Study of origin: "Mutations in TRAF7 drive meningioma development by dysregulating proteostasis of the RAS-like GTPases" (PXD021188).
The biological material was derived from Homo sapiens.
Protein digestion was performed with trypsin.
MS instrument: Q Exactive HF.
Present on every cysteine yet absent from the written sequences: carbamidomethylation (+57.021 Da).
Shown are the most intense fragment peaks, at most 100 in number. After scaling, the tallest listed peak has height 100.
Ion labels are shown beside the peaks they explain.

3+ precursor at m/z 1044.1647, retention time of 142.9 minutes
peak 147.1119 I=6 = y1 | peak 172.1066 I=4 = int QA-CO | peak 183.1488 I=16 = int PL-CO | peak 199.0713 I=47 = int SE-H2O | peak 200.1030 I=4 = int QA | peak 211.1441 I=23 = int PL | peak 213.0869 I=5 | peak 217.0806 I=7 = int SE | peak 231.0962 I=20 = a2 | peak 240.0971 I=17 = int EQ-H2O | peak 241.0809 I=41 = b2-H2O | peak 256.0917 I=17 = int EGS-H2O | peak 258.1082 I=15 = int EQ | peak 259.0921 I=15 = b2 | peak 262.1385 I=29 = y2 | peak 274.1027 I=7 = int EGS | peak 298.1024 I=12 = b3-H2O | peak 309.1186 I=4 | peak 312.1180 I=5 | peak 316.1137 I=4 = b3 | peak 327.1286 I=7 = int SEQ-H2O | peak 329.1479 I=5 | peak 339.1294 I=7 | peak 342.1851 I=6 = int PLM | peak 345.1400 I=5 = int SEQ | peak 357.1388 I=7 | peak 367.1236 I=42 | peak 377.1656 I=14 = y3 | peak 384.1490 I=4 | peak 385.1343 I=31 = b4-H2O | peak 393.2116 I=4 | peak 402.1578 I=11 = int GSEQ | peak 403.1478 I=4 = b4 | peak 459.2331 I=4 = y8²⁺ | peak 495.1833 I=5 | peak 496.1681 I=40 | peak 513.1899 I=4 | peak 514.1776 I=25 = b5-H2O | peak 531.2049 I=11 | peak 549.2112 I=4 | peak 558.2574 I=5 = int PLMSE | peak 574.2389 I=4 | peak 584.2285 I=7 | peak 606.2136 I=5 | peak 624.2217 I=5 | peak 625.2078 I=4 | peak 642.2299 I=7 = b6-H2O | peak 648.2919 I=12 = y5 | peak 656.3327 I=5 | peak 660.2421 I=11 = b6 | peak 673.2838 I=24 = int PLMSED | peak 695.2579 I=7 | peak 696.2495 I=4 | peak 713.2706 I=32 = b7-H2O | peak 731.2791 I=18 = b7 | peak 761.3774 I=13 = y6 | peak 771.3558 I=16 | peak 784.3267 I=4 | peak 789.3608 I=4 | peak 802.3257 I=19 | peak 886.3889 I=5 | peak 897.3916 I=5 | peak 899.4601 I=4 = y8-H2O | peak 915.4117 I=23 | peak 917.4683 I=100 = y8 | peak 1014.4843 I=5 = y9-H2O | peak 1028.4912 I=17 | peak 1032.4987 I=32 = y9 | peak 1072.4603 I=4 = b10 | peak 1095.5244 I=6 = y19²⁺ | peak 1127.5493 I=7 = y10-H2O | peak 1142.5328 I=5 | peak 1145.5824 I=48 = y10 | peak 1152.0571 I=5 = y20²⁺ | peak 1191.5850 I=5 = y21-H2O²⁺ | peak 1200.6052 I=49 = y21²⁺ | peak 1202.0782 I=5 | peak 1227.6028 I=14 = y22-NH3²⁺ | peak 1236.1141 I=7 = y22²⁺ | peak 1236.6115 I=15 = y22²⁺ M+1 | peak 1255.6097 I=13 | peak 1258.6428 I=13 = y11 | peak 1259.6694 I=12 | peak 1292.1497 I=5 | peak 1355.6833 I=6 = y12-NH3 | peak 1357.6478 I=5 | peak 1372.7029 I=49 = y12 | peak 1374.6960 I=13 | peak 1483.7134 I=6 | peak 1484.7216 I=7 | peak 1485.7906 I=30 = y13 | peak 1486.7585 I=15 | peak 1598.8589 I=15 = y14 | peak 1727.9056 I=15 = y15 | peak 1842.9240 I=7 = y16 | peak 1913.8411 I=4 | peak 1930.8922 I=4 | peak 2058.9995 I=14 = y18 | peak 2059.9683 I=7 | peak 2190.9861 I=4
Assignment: EEGSEQAPLMSEDELINIIDGVLRDDDK
Certainty: 0.99
Modifications: none
Formula: C130H212N34O53S
Error: +2.0 ppm
Backbone bonds with an ion: 22 of 27
Protein match: Multiple coagulation factor deficiency protein 2 (MCFD2, Q8NI22)
Measured neutral mass: 3129.472 Da
Order not shown by the fragments: E5-Q6, S11-E12, G21-V22, R24-D25